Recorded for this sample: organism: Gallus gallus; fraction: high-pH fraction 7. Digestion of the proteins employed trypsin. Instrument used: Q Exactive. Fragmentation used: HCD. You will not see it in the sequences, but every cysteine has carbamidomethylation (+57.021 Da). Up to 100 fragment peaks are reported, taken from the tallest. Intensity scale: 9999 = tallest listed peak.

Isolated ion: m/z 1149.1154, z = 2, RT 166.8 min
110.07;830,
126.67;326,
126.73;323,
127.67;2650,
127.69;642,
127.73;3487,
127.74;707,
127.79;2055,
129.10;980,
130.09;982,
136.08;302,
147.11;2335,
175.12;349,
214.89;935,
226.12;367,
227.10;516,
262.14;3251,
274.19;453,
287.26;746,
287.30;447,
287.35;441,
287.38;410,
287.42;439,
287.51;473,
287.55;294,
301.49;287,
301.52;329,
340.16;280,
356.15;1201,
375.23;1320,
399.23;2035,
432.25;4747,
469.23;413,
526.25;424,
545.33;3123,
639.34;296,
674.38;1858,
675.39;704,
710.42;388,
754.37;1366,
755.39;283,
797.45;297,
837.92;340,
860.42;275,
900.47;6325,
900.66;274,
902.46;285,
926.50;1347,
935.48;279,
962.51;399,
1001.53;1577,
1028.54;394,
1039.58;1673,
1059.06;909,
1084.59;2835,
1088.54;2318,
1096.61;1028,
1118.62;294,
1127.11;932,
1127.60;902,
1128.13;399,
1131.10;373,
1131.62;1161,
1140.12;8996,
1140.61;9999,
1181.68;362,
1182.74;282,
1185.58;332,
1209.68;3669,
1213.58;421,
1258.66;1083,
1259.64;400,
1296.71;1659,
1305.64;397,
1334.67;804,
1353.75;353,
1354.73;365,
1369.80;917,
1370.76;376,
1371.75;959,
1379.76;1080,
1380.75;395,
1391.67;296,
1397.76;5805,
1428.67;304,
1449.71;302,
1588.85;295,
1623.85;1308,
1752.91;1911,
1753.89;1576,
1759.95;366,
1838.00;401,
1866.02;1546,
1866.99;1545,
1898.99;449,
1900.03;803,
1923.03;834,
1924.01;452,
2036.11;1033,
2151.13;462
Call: ELRPTLSELGISTPEELGLDK
Confidence: very high
Modified residues: none; Molecular formula: C100H169N25O36; Calculated mass: 2296.2162 Da; Backbone bonds with an ion: 16 of 20; Source protein: Cytochrome c oxidase subunit 5A, mitochondrial (COX5A, A0A8V0ZU95); Residues: 114-134; Organism: Gallus gallus; Neutral mass: 2296.216 Da; Peptide ends: one end was not made by the enzyme; Order not shown by the fragments: L2-R3, P4-L6, P14-E15
Fragment annotation: 1140.61 (p-NH3 2+), 1140.12 (p-H2O 2+), 900.47 (y8), 1397.76 (b13), 432.25 (y4), 1209.68 (b11), 262.14 (y2), 545.33 (y5), 1084.59 (y20 2+), 147.11 (y1), 1088.54 (y10), 399.23 (b3), 1752.91 (b16), 674.38 (y6), 1039.58 (b9), 1296.71 (b12), 1001.53 (y9), 1866.02 (b17), 926.50 (b8), 375.23 (y3), 1623.85 (b15), 356.15 (int(PEE)), 1258.66 (y12), 1379.76 (b13-H2O), 2036.11 (b19), 1096.61 (b10), 130.09 (y1-NH3), 129.10 (y1-H2O), 1371.75 (y13), 1923.03 (b18), 227.10 (int(PE)), 2151.13 (b20), 1898.99 (y18), 526.25 (int(PEELG)), 469.23 (int(PEEL)), 1838.00 (a17), 1380.75 (b13-NH3), 710.42 (b6), 1354.73 (y13-NH3), 1353.75 (y13-H2O), 797.45 (b7), 639.34 (int(PEELGL))